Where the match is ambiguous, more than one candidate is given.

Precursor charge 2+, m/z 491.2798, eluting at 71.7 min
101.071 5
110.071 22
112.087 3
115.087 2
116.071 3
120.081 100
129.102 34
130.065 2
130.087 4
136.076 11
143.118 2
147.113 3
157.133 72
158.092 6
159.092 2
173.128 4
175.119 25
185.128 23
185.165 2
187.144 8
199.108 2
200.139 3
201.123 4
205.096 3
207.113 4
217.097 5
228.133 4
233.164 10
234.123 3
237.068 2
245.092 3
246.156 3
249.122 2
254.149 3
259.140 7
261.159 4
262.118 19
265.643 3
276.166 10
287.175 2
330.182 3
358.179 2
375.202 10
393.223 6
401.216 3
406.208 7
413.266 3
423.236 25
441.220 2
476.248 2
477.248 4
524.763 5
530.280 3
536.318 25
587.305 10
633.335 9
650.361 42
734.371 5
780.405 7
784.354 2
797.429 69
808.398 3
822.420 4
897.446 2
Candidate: ALFNLFTR
Probability correct: 99%
Formula: C47H72N12O11; Calculated mass: 980.5444 Da; Explained intensity: 71%; Bonds covered: 6 of 7; Protein: Mitogen-activated protein kinase kinase kinase (slpr, Q95UN8); Protein positions: 1098-1105; Observed mass: 980.545 Da
Peak labels: 112.087 imm. R-NH3, 120.081 imm. F, 157.133 a2, 158.092 y1-NH3, 175.119 y1, 185.128 b2, 200.139 int. NL-CO, 228.133 int. NL, 233.164 int. LF-CO, 234.123 int. FN-CO, 249.122 int. FT, 259.140 y2-NH3, 261.159 int. LF, 262.118 int. FN, 276.166 y2, 375.202 int. LFN, 406.208 y3-NH3, 423.236 y3, 476.248 int. NLFT, 536.318 y4, 633.335 y5-NH3, 650.361 y5, 780.405 y6-NH3, 797.429 y6

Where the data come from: organism=Drosophila melanogaster. Digestion of the proteins employed trypsin. Acquisition details: instrument Q Exactive, fragmentation HCD.